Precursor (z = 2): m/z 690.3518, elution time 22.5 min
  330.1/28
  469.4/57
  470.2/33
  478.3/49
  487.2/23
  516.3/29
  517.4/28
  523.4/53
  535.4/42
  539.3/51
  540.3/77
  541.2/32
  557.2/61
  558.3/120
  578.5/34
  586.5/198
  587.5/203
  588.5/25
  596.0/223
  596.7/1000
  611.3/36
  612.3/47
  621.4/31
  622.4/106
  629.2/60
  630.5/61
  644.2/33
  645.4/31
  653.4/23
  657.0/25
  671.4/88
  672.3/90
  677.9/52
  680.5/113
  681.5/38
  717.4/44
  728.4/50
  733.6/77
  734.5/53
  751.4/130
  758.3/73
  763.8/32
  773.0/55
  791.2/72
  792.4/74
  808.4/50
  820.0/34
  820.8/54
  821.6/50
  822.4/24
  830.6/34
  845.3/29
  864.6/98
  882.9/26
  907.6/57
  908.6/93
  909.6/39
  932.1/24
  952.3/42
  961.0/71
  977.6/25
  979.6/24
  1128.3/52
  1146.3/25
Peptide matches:
  ASDELLESSTISK (prob. 0.99)
Molecular formula: C57H98N14O25 | Bonds covered: 5 of 12 | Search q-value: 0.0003 | Measured neutral mass: 1378.689 Da | Residues whose order the peaks leave open: A1-E4, S9-K13
Peaks accounted for:
b5	516.3
y5	535.4
y6	622.4
b6	629.2
y7	751.4
b7	758.3
b8	845.3
y8	864.6
y9	977.6

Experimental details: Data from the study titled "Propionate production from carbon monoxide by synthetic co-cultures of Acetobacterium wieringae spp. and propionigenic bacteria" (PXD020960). The study's record names Acetobacterium wieringae and Anaerotignum neopropionicum DSM 3847. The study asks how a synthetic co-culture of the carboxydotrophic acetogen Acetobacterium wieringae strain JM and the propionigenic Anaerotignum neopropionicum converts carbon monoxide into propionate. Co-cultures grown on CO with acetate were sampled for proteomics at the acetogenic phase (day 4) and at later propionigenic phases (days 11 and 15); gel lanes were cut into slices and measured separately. Conditions of this sample: strain: Acetobacterium wieringae strain JM + Anaerotignum neopropionicum DSM 3847; material: cell pellet; treatment: carbon monoxide with 20 mM acetate; medium: basal medium with 1 mM formate, 0.1 g/L yeast extract, 20 mM acetate, CO/N2/CO2 (50:30:20) headspace; time: day 4; extract: SDS lysate, in-gel trypsin digest; fraction: gel slice 1. Protease for the digest: trypsin. Instrument: LTQ Orbitrap, CID. MS2 resolution: low (0.5 m/z tolerance).